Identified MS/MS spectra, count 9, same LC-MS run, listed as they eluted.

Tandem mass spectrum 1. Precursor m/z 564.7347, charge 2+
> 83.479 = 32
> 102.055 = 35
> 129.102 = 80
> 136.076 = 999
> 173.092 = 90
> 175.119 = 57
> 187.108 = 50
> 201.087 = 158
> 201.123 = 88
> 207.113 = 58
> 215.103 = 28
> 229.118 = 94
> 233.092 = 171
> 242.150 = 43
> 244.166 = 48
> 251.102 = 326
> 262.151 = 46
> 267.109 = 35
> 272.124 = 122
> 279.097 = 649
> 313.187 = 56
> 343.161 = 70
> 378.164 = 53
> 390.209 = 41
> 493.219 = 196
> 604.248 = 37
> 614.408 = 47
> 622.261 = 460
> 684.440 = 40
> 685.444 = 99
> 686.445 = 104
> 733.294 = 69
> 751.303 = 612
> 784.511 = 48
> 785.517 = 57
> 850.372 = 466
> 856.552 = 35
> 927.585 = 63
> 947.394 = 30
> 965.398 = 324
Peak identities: 175.119 y1; 262.151 y2; 390.209 y3; 493.219 y4; 622.261 y5; 751.303 y6; 850.372 y7; 965.398 y8; 279.097 b2; 378.164 b3; 604.248 y5-H2O; 733.294 y6-H2O; 947.394 y8-H2O; 251.102 a2; 187.108 int DV-CO; 201.123 int VE-CO; 215.103 int DV; 229.118 int VE; 102.055 imm. E; 136.076 imm. Y
Assignment: YDVEECQSR (confidence 0.90)
Protein: DNA-directed RNA polymerase subunit beta (rpoB, A1B015)

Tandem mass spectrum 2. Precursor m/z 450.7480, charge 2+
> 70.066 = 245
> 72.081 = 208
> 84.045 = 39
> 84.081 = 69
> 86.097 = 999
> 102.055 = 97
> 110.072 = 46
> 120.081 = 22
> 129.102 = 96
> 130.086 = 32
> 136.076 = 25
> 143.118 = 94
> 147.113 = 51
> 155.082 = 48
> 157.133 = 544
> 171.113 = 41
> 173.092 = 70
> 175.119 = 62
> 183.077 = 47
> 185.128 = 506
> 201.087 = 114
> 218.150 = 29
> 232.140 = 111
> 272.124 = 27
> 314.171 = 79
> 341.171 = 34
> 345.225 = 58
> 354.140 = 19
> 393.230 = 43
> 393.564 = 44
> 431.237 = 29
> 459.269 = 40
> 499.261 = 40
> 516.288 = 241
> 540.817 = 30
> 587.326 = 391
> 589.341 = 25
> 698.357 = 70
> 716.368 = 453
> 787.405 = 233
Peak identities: 175.119 y1; 232.140 y2; 345.225 y3; 459.269 y4; 516.288 y5; 587.326 y6; 716.368 y7; 787.405 y8; 185.128 b2; 314.171 b3; 499.261 y5-NH3; 698.357 y7-H2O; 157.133 a2; 143.118 int LG-CO; 171.113 int LG; 173.092 int AE-CO; 183.077 int AE-H2O; 201.087 int AE; 272.124 int AEA; 84.045 imm. E-H2O; 86.097 imm. L/I; 102.055 imm. E
Assignment: LAEAGNLGR (confidence 0.99)
Precursor mass error: -1.1 ppm; Explained intensity: 80%; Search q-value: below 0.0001; Protein: Acyl-CoA dehydrogenase (Pden_2840, A1B5Y0)

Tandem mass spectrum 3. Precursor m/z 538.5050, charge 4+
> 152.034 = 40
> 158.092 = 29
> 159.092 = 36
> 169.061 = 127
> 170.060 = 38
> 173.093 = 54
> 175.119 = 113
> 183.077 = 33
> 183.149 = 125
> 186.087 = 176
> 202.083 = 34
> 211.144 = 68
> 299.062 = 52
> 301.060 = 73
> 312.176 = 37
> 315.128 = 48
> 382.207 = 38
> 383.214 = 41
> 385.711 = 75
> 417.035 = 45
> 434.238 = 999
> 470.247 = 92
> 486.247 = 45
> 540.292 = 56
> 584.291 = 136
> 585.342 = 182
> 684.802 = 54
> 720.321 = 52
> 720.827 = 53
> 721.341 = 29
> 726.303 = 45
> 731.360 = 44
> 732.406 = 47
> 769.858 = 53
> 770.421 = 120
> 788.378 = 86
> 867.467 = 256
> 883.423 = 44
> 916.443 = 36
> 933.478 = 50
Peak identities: 175.119 y1; 312.176 y2; 383.214 y3; 470.247 y4; 584.291 y5; 731.360 y6; 788.378 y7; 916.443 y8; 684.802 y12^2+; 720.321 y13^2+; 769.858 y14^2+; 883.423 y17^2+; 186.087 b2; 315.128 b3; 169.061 b2-NH3; 158.092 a2; 720.827 y13^2+ isotope
Assignment: GQEAGGIVAHDAEQGFNSAHR (confidence 0.99)
Precursor mass error: +0.9 ppm; Explained intensity: 32%; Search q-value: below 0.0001; Protein: Amidophosphoribosyltransferase (purF, A1B911)

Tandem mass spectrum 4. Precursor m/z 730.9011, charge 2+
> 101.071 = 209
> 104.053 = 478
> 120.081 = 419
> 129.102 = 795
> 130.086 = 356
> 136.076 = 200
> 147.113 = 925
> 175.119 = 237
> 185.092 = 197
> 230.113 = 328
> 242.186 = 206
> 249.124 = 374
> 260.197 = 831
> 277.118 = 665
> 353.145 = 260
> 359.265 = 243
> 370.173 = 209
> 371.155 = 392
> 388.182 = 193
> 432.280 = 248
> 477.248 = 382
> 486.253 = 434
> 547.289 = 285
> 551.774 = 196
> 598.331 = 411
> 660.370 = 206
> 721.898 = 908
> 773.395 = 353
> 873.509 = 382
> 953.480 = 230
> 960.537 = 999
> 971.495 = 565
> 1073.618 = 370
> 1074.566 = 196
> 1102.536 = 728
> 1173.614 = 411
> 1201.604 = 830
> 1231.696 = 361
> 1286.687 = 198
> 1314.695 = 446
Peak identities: 147.113 y1; 260.197 y2; 359.265 y3; 773.395 b7; 971.495 b9; 486.253 b9^2+; 1102.536 b10; 551.774 b10^2+; 1201.604 b11; 1314.695 b12; 129.102 y1-H2O; 130.086 y1-NH3; 242.186 y2-H2O; 1286.687 y12-H2O; 953.480 b9-H2O; 477.248 b9-H2O^2+; 1173.614 a11; 721.898 prec-H2O^2+; 104.053 imm. M
Assignment: RPLSSMTPTMVLK (confidence 0.90)
Precursor mass error: -1.0 ppm; Explained intensity: 57%; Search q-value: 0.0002; Protein: Glutathione hydrolase proenzyme (Pden_0660, A1AZS8)

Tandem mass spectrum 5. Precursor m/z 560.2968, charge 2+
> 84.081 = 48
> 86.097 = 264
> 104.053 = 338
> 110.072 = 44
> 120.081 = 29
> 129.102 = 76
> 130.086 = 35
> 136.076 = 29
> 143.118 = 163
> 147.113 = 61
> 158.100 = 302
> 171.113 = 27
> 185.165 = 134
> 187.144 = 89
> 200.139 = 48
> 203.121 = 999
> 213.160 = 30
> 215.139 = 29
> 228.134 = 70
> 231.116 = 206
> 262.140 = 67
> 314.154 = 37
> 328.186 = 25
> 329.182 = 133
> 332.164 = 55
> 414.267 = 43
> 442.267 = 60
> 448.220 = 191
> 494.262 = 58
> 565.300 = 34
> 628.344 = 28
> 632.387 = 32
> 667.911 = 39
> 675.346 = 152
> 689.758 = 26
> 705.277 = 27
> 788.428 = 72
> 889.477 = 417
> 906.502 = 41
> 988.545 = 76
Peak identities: 147.113 y1; 262.140 y2; 448.220 y3; 675.346 y5; 788.428 y6; 889.477 y7; 988.545 y8; 231.116 b2; 332.164 b3; 129.102 y1-H2O; 130.086 y1-NH3; 314.154 b3-H2O; 203.121 a2; 187.144 int TI-CO; 200.139 int IN-CO; 215.139 int TI; 228.134 int IN; 329.182 int TIN; 442.267 int TINI; 84.081 imm. K-NH3; 86.097 imm. L/I; 104.053 imm. M
Assignment: MVTINIWDK (confidence 0.99)
Precursor mass error: -0.3 ppm; Explained intensity: 76%; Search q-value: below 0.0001; Protein: Ribosome-recycling factor (frr, A1B966)

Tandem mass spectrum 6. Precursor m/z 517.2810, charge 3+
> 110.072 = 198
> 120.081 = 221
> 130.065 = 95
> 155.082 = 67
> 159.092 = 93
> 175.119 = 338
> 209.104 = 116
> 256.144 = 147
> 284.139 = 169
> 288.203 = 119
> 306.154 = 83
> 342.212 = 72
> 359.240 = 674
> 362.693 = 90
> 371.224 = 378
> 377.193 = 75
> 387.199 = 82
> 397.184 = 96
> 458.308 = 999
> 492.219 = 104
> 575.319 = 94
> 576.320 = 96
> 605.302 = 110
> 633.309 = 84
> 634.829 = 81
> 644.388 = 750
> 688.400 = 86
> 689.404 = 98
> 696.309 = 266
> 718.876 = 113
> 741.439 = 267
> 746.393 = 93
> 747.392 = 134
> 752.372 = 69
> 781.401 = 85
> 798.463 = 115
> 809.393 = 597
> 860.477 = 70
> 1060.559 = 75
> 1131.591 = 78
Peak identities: 175.119 y1; 288.203 y2; 359.240 y3; 458.308 y4; 644.388 y5; 741.439 y6; 371.224 y6^2+; 798.463 y7; 1060.559 y9; 1131.591 y10; 634.829 y11^2+; 718.876 y13^2+; 605.302 b6; 752.372 b7; 809.393 b8; 342.212 y3-NH3; 781.401 a8; 155.082 int GP; 209.104 int AH; 256.144 int PW-CO; 284.139 int PW; 306.154 int PAH; 377.193 int PAHA; 492.219 int PAHAD; 110.072 imm. H; 120.081 imm. F; 159.092 imm. W
Assignment: LPAHADFGPWVALR (confidence 0.99)
Precursor mass error: +0.7 ppm; Explained intensity: 82%; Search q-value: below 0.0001; Protein: GCN5-related N-acetyltransferase (Pden_4313, A1BA33)
Probably mixed in: KPYSVILLDEIEK [z=3] - 575.319 b5; 633.309 y5; 688.400 b6; 746.393 y6

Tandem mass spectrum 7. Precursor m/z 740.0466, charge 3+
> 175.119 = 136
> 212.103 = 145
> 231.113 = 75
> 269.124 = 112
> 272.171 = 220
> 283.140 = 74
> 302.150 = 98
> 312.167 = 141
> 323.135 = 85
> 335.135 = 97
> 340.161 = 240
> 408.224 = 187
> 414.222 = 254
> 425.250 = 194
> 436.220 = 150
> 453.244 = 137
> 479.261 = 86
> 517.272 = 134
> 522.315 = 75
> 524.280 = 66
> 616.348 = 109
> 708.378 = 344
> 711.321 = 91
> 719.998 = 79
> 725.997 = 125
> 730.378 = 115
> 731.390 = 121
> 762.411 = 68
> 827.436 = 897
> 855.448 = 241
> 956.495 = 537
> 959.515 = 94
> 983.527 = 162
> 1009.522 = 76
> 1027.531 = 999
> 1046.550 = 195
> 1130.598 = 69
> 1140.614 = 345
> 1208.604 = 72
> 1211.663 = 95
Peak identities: 175.119 y1; 517.272 y5; 730.378 y7; 827.436 y8; 414.222 y8^2+; 983.527 y10; 1130.598 y11; 335.135 int YGN
Assignment: GVVEGIGAYGNAFGVPNVGGEVR (confidence 0.90)
Precursor mass error: +0.1 ppm; Explained intensity: 25%; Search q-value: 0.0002; Protein: Phosphoribosylformylglycinamidine synthase subunit PurL (purL, A1B943)

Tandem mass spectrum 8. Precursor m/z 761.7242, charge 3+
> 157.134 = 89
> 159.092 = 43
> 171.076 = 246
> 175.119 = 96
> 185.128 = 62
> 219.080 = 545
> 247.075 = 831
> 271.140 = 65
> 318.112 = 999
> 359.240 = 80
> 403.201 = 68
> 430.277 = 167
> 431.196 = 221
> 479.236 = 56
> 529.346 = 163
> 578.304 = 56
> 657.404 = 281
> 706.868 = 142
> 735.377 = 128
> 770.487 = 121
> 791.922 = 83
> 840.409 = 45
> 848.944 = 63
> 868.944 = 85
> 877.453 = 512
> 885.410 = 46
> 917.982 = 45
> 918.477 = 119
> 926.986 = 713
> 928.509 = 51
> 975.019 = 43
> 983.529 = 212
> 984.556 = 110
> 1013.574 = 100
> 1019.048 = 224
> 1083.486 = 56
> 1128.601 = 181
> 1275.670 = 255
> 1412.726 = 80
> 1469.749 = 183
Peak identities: 175.119 y1; 359.240 y3; 430.277 y4; 529.346 y5; 657.404 y6; 770.487 y7; 1013.574 y9; 1128.601 y10; 1275.670 y11; 1412.726 y12; 706.868 y12^2+; 1469.749 y13; 735.377 y13^2+; 791.922 y14^2+; 848.944 y15^2+; 877.453 y16^2+; 926.986 y17^2+; 983.529 y18^2+; 1019.048 y19^2+; 247.075 b2; 318.112 b3; 431.196 b4; 868.944 y16-NH3^2+; 917.982 y17-H2O^2+; 918.477 y17-NH3^2+; 975.019 y18-NH3^2+; 219.080 a2; 403.201 a4; 157.134 int AI-CO; 185.128 int AI; 271.140 int VGN
Assignment: DMAIVGNIGHFDNEIQVAALR (confidence 0.99)
Precursor mass error: +1.3 ppm; Explained intensity: 91%; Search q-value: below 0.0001; Protein: Adenosylhomocysteinase (ahcY, A1B5H5)

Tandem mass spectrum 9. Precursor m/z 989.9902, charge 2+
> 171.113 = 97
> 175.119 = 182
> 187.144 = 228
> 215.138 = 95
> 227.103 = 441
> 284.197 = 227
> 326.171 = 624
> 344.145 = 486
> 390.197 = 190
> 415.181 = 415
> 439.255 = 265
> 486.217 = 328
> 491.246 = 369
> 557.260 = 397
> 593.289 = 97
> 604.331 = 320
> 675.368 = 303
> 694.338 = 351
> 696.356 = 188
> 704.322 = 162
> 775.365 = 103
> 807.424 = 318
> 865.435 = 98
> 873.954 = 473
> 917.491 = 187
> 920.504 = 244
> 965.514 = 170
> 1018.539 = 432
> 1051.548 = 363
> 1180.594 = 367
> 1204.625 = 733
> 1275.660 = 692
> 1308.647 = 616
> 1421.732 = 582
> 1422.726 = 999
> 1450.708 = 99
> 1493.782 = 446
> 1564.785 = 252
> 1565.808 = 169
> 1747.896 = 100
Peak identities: 390.197 y3; 491.246 y4; 604.331 y5; 675.368 y6; 917.491 y8; 1018.539 y9; 1204.625 y10; 1275.660 y11; 1422.726 y12; 1493.782 y13; 1564.785 y14; 344.145 b3; 415.181 b4; 486.217 b5; 557.260 b6; 704.322 b7; 775.365 b8; 187.144 int LT-CO; 215.138 int LT
Assignment: DDLAAAFAWTELALTNEK (confidence 0.99)
Precursor mass error: -1.3 ppm; Explained intensity: 54%; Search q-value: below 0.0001; Protein: TRAP dicarboxylate transporter-DctP subunit (Pden_3540, A1B7W6)

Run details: The sample under study is from Paracoccus denitrificans SD1. The sample: material: cells. Cleavage enzyme: trypsin. Instrument used: Orbitrap Exploris 480. Fragmentation used: HCD.